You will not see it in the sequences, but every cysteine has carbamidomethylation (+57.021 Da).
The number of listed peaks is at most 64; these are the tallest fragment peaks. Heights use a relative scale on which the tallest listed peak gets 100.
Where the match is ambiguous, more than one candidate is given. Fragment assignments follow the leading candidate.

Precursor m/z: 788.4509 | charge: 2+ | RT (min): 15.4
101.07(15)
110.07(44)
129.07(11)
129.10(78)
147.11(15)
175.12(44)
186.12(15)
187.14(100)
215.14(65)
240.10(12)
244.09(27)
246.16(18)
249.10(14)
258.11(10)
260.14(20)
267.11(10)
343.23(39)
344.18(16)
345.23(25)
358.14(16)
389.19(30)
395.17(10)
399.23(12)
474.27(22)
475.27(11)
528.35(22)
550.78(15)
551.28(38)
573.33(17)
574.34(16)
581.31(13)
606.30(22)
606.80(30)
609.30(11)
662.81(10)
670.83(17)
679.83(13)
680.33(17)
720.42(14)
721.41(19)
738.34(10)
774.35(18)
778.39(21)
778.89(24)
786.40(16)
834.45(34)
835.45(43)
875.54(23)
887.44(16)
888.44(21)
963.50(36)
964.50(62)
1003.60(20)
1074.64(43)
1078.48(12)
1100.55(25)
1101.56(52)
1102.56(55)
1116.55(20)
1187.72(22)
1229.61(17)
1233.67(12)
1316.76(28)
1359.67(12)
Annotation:
ion	m/z
imm Q	101.07
y(1)-H2O	129.10
y(1)	147.11
b(2)	260.14
y(3)	343.23
b(3)	389.19
y(5)	528.35
y(8)	875.54
y(9)	1003.60
y(10)	1074.64
y(11)	1187.72
b(11)	1233.67
y(12)	1316.76
Top hit: MKEIAQSFLGKPVK [0.99]
Mass error: +1.1 ppm
Matched intensity: 23%
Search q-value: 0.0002
Source protein: Endoplasmic reticulum chaperone BIP (PF3D7_0917900, Q8I2X4)
Observed mass: 1574.887 Da
Residues the ladder does not order: M1-K2, S7-L9, G10-K11, P12-V13

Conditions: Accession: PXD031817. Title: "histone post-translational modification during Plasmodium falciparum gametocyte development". The analysed material came from Plasmodium falciparum 3D7. Saponin-released gametocytes lysed in Triton buffer; histones acid-extracted (0.25 M HCl), TCA-precipitated, separated by SDS-PAGE, three gel slices digested with trypsin, chymotrypsin or elastase; NanoAcquity nanoLC coupled to Q Exactive Plus Orbitrap MS/MS. Digestion protease: trypsin. Instrument: Q Exactive Plus.